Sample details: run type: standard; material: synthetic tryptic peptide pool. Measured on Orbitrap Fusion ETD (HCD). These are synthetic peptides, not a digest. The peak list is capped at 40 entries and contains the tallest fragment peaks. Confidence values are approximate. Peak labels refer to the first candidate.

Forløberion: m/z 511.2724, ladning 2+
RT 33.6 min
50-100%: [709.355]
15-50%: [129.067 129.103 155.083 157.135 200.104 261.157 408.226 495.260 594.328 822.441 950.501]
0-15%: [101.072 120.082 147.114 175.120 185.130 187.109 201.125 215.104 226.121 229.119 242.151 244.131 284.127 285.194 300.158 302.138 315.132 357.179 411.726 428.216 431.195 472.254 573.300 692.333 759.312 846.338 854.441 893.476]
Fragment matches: 147.114 (y1) | 261.157 (y2) | 408.226 (y3) | 495.260 (y4) | 594.328 (y5) | 709.355 (y6) | 822.441 (y7) | 411.726 (y7²⁺) | 893.476 (y8) | 950.501 (y9) | 129.067 (b2) | 200.104 (b3) | 428.216 (b5) | 129.103 (y1-H2O) | 244.131 (y2-NH3) | 692.333 (y6-NH3) | 101.072 (a2) | 157.135 (AL-CO internal) | 185.130 (AL internal) | 187.109 (VS internal) | 201.125 (LD-CO internal) | 215.104 (DV internal) | 229.119 (LD internal) | 242.151 (GAL internal) | 284.127 (DVS-H2O internal) | 300.158 (ALD internal) | 302.138 (DVS internal) | 357.179 (GALD internal) | 120.082 (imm(F))
Potential peptides: {"AGALDVSFNK": "very high, 99%"}
Neutral mass: 1020.530 Da; Specificity: one end was not made by the enzyme